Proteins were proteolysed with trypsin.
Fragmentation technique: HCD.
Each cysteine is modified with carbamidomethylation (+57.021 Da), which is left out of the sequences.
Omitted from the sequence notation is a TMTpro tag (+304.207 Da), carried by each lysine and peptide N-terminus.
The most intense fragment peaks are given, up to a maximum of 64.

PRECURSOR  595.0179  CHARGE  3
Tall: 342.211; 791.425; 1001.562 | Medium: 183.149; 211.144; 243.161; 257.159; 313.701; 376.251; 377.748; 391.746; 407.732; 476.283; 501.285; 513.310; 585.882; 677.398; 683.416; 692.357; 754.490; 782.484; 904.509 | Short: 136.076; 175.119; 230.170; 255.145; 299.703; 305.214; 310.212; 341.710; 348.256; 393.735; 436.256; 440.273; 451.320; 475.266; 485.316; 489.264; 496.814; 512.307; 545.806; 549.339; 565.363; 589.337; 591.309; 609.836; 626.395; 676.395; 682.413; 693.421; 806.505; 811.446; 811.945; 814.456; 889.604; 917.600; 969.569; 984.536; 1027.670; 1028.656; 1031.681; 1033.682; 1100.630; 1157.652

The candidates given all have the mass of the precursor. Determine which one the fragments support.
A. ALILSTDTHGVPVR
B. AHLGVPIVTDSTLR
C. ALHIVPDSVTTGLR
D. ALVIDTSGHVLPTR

AHLGVPIVTDSTLR, listed as B.

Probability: 0.99
What each peak is: 175.119 y1+ +R | 476.283 y4+ +STL | 591.309 y5+ +D | 692.357 y6+ +T | 791.425 y7+ +V | 904.509 y8+ +I | 1001.562 y9+ +P | 501.285 y9++ | 1100.630 y10+ +V | 1157.652 y11+ +G | 376.251 b1+ +A | 513.310 b2+ +H | 257.159 b2++ | 626.395 b3+ +L | 313.701 b3++ | 683.416 b4+ +G | 342.211 b4++ | 782.484 b5+ +V | 391.746 b5++ | 440.273 b6++ +P | 496.814 b7++ +I | 984.536 y9-NH3+ | 348.256 a1+ | 485.316 a2+ | 754.490 a5+ | 589.337 parent-NH3+++ | 183.149 PI-CO internal | 211.144 PI internal | 310.212 VPI internal | 305.214 whole tag